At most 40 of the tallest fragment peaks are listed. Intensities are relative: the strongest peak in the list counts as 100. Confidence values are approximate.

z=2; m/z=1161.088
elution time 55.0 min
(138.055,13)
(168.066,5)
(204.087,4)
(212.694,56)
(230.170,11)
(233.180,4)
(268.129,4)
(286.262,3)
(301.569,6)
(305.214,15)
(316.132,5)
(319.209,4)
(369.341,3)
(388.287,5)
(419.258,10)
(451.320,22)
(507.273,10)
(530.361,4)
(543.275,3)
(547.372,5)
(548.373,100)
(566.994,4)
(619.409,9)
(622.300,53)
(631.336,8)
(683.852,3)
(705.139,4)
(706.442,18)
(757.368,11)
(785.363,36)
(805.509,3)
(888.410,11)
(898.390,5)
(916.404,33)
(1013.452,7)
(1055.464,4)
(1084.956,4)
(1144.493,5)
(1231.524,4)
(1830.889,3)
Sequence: (+304.21)-SDDYMPMSPTSVSAPK(+304.21)
P(correct): 99%
Modified residues: a TMTpro tag on the N-terminus and a TMTpro tag on K16; Chemical formula: C88[13C]14H163N19[15N]4O33S2; Explained intensity: 69%; Bond coverage: 12 of 15; Measured neutral mass: 2320.161 Da; Stretches of unproven order: S1-D2, P9-S11
Fragment annotation: cleaved tag = 305.21, internal PMS = 316.13, y1 = 451.32, b2 = 507.27, y2-H2O = 530.36, internal PTSVSA = 543.28, y2 = 548.37, y3 = 619.41, b3 = 622.30, y4 = 706.44, a4 = 757.37, b4 = 785.36, y5 = 805.51, a5 = 888.41, b5-H2O = 898.39, b5 = 916.40, b6 = 1013.45, b7 = 1144.49, b8 = 1231.52

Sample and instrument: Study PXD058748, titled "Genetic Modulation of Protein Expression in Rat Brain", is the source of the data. The sample under study is from Rattus norvegicus. Sample details: material: whole brain. The proteins were cleaved with trypsin. Fragmentation by HCD; spectra measured on Orbitrap Fusion.